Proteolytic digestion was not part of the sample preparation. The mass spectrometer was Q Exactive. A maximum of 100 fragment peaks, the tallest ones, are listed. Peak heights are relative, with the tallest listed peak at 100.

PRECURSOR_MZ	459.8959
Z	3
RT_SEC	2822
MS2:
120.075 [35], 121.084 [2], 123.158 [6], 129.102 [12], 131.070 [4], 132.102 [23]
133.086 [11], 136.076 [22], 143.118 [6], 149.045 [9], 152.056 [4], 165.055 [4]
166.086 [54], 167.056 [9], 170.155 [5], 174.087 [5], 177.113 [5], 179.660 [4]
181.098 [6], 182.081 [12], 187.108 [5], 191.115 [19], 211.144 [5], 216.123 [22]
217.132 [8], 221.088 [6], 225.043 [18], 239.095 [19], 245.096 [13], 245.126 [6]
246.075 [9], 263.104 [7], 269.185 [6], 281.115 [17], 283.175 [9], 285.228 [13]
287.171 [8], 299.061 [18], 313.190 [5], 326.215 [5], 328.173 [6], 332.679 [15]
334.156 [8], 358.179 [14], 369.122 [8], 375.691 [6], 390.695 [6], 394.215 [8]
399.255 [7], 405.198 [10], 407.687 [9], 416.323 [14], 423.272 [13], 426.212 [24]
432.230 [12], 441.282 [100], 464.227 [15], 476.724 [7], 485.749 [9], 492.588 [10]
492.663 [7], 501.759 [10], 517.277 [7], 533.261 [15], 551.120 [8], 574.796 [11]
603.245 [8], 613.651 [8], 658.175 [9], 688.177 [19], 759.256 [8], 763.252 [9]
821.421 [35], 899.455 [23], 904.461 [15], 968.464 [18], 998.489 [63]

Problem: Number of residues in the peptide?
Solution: The peptide is 11 residues long.

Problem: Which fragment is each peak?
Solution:
166.086	y1
217.132	a2
245.126	b2
263.104	y2-H2O
281.115	y2
334.156	b5-H2O++
407.687	b6++
464.227	b7++
998.489	b8

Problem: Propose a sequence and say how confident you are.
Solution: FPM[+15.9949]HREIAVDF
Chance of being right: 99%

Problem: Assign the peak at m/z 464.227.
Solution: m/z 464.227 = b7++; the first 7 residues (FPMHREI), charge 2+.

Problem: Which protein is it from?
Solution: tRNA (adenine(37)-N6)-methyltransferase (TRMO, Q9BU70), residues 244 to 254.

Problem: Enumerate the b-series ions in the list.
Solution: b2, b6, b7 and b8.

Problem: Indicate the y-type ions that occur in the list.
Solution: y1 and y2.